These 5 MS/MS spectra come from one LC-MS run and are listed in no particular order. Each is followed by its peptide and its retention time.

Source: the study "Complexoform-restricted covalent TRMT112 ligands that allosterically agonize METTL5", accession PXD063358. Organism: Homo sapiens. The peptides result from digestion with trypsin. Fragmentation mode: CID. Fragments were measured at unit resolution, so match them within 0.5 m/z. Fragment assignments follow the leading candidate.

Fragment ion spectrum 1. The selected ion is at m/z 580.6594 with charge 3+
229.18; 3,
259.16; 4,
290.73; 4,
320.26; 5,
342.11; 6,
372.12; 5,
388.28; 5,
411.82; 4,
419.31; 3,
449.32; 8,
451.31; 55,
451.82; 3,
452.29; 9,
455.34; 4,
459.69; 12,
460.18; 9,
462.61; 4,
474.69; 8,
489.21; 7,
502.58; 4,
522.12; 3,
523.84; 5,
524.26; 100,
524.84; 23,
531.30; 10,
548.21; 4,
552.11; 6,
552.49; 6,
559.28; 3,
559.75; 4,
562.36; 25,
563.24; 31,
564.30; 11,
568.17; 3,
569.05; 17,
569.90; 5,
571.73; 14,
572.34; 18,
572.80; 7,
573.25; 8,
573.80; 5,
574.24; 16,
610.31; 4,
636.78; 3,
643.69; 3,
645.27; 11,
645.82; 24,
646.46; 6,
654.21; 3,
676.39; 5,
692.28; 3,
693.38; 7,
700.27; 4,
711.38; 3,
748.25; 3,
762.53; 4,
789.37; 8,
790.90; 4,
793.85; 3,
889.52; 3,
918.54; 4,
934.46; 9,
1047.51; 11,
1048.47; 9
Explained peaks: {"y1": 451.31, "y3": 693.38, "y4^2": 411.82, "b1": 419.31, "b2": 548.21, "b4": 789.37, "b5": 918.54, "b5^2": 459.69, "b6": 1047.51, "b6^2": 524.26, "b8^2": 645.82, "y2-H2O": 562.36, "y2-NH3": 563.24, "y5-NH3": 934.46, "b2-NH3": 531.30, "b7-H2O^2": 571.73, "y2-NH3 iso1": 564.30, "b6 iso1": 1048.47}
Call: (tmtpro)-NEQLEEIEK(tmtpro) - high
Retention time: 54.5 min

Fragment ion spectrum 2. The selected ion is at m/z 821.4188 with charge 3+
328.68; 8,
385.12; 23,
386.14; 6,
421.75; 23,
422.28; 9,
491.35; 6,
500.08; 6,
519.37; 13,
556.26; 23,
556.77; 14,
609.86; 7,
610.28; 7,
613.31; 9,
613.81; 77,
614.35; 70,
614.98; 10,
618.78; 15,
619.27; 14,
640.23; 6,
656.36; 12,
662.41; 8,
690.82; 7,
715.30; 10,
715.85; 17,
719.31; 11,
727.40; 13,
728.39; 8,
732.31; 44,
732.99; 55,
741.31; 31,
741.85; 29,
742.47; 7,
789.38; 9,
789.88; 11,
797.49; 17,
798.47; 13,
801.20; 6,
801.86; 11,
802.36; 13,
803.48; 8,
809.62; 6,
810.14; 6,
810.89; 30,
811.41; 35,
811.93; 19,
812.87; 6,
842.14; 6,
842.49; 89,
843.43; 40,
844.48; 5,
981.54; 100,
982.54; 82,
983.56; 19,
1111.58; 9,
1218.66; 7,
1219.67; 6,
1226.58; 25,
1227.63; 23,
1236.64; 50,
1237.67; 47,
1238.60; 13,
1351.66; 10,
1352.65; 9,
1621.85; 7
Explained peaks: {"y5": 613.31, "y7": 797.49, "y9": 981.54, "y12": 1236.64, "y12^2": 618.78, "y13": 1351.66, "y16^2": 810.89, "b2": 519.37, "b3": 656.36, "b3^2": 328.68, "b4": 727.40, "b5": 842.49, "b5^2": 421.75, "b8": 1111.58, "b8^2": 556.26, "b9": 1226.58, "b9^2": 613.81, "b10^2": 662.41, "b11^2": 690.82, "b12^2": 741.31, "b13^2": 789.88, "y12-H2O": 1218.66, "y12-H2O^2": 609.86, "y16-H2O^2": 801.86, "b12-H2O^2": 732.31, "b5 iso1": 843.43, "b9 iso1": 1227.63, "y12 iso1": 1237.67, "y13 iso1": 1352.65}
Call: (tmtpro)-TLHADPGDDPGTPSPSPEVIR - high
Retention time: 50.6 min

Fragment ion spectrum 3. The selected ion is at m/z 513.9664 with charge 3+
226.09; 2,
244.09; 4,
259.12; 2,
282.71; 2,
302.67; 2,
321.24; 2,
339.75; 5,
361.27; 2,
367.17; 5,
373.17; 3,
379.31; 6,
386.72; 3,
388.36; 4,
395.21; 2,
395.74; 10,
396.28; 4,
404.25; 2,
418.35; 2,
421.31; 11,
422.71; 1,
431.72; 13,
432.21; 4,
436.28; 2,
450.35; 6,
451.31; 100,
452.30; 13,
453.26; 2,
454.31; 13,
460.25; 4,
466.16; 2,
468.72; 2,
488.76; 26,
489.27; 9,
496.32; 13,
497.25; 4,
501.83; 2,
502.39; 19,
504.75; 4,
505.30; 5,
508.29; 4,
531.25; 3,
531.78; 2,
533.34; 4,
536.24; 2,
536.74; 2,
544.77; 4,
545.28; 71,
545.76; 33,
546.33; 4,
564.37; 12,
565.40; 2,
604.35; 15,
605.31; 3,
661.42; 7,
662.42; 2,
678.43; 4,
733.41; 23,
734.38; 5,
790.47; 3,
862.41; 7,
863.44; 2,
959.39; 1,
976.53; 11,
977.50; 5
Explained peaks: {"y1": 451.31, "y2": 564.37, "y3": 678.43, "y3^2": 339.75, "y4^2": 404.25, "b2": 533.34, "b3": 604.35, "b4": 733.41, "b4^2": 367.17, "b5": 862.41, "b5^2": 431.72, "b6": 976.53, "b6^2": 488.76, "b7^2": 545.28, "y3-NH3": 661.42, "y4-NH3": 790.47, "a2": 505.30, "y4-NH3^2 or y4-H2O^2": 395.74, "y1 iso1": 452.30, "y2 iso1": 565.40, "b3 iso1": 605.31, "y3-NH3 iso1": 662.42, "b4 iso1": 734.38, "b5 iso1": 863.44, "b6 iso1": 977.50}
Call: (tmtpro)-DLAEENLK(tmtpro) - high
Retention time: 53.5 min

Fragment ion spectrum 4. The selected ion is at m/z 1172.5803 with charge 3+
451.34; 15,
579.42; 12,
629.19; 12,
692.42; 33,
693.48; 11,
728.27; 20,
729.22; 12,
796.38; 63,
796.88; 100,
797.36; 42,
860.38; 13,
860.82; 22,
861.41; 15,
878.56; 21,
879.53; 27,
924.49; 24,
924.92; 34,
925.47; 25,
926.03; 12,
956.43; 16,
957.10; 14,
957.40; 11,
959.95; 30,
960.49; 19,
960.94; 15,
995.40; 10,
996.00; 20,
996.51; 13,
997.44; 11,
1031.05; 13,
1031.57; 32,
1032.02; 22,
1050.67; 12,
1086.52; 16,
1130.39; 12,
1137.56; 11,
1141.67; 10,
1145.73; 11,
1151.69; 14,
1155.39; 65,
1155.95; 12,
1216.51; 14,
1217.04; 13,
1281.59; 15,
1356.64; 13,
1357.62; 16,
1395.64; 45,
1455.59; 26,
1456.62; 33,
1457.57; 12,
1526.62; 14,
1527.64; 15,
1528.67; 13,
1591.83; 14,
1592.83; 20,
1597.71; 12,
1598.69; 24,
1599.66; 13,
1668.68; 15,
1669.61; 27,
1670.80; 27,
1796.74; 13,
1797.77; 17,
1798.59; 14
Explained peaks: {"y1": 451.34, "y2": 579.42, "y3": 692.42, "y5": 878.56, "y7": 1050.67, "y13": 1591.83, "y13^2": 796.88, "y16^2": 924.92, "y17^2": 959.95, "y18^2": 996.00, "y21^2": 1130.39, "y23^2": 1216.51, "b6": 629.19, "b7": 728.27, "b9": 956.43, "b13": 1356.64, "b14": 1455.59, "b15": 1526.62, "b16": 1597.71, "b17": 1668.68, "b19": 1796.74, "y5-NH3": 861.41, "y14^2 or y5-H2O": 860.38, "y19^2 or b22-H2O^2": 1031.05, "y3 iso1": 693.48, "b7 iso1": 729.22, "b15 iso1": 1527.64, "b19 iso1": 1797.77}
Call: (ac)-AAEEADVDIEGDVVAAAGAQPGSGENTASVLQK(tmtpro) - high
Retention time: 125.8 min

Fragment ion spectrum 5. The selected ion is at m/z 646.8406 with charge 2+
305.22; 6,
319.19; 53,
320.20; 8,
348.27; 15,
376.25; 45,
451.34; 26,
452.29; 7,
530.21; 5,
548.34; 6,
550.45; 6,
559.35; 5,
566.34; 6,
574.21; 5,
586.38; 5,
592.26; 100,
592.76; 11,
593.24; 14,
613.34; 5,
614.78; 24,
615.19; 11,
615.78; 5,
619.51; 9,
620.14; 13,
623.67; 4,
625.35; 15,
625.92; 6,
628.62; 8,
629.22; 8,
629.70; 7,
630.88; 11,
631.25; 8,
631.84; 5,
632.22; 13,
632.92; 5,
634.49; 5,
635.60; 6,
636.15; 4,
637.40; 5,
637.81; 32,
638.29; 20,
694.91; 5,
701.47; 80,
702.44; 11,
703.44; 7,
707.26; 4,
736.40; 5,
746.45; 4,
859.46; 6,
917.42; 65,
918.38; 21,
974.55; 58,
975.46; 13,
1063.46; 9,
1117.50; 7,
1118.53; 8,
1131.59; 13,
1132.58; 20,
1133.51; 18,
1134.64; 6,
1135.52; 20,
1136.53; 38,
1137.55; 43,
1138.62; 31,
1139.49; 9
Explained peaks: {"y3": 319.19, "y6": 592.26, "y7": 707.26, "y9": 917.42, "b1": 376.25, "b3": 586.38, "b4": 701.47, "b6": 859.46, "b7": 974.55, "b9": 1118.53, "y6-H2O": 574.21, "a1": 348.27, "parent-H2O^2": 637.81, "b4 iso1": 702.44, "y9 iso1": 918.38, "b7 iso1": 975.46}
Call: (tmtpro)-APLDASDSGR - high
Retention time: 24.6 min